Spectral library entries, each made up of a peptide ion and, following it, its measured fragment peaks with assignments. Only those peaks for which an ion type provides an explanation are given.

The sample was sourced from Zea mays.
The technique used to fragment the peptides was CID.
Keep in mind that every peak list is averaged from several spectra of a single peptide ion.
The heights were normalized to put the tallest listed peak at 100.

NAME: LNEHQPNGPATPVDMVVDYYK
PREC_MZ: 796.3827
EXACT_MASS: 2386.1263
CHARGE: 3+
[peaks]
• 312.151=15 = PVD internal
• 473.233=9 = y3+
• 494.229=15 = b4+
• 521.237=12 = b10-NH3++
• 529.747=23 = b10++
• 571.265=27 = b11-H2O++
• 571.762=33 = b11-NH3++
• 580.271=61 = b11++
• 588.258=13 = y4+
• 614.792=100 = y10++
• 622.286=32 = b5+
• 628.797=7 = b12++
• 665.315=23 = y11++
• 678.329=10 = b13++
• 687.326=20 = y5+
• 735.844=9 = b14++
• 749.359=11 = y13++
• 786.392=16 = y6+
• 790.369=32 = prec-H2O+++
• 833.379=15 = b7+
• 890.401=27 = b8+
• 917.432=13 = y7+
• 1032.459=31 = y8+
• 1058.488=15 = b10+
• 1131.527=11 = y9+
• 1141.527=9 = b11-H2O+
• 1142.521=10 = b11-H2O+ isotope
• 1159.536=33 = b11+
• 1228.578=50 = y10+
ID confidence: 99%

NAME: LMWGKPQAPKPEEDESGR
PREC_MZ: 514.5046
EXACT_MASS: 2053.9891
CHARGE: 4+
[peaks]
• 226.114=14 = PQ internal
• 448.208=14 = y4+
• 523.733=10 = y9++
• 563.232=16 = y5+
• 572.263=8 = y10++
• 572.762=9 = y10++ isotope
• 607.779=14 = y11++
• 663.297=10 = y12-NH3++
• 692.274=27 = y6+
• 720.331=53 = y13++
• 784.379=11 = y14++
• 812.888=17 = y15++
• 821.321=19 = y7+
• 822.312=10 = y7+ isotope
• 901.342=6 = y8-NH3+
• 918.369=100 = y8+
• 1143.513=38 = y10+
• 1214.552=8 = y11+
ID confidence: 99%

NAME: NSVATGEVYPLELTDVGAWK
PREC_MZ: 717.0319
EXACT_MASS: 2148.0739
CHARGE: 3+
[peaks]
• 301.146=33 = b3+
• 340.181=27 = PLE internal
• 560.309=32 = y5+
• 614.823=100 = y11++
• 659.289=62 = b7+
• 675.335=38 = y6+
• 696.352=33 = y12++
• 696.855=40 = y12++ isotope
• 740.347=48 = b8-H2O+
• 741.333=30 = b8-NH3+
• 758.362=73 = b8+
• 759.365=74 = y7-NH3+
• 776.381=96 = y7+
• 889.461=89 = y8+
• 893.413=26 = a9+
• 921.422=55 = b9+
• 1131.600=32 = y10+
• 1132.590=24 = y10+ isotope
• 1228.642=58 = y11+
ID confidence: 99%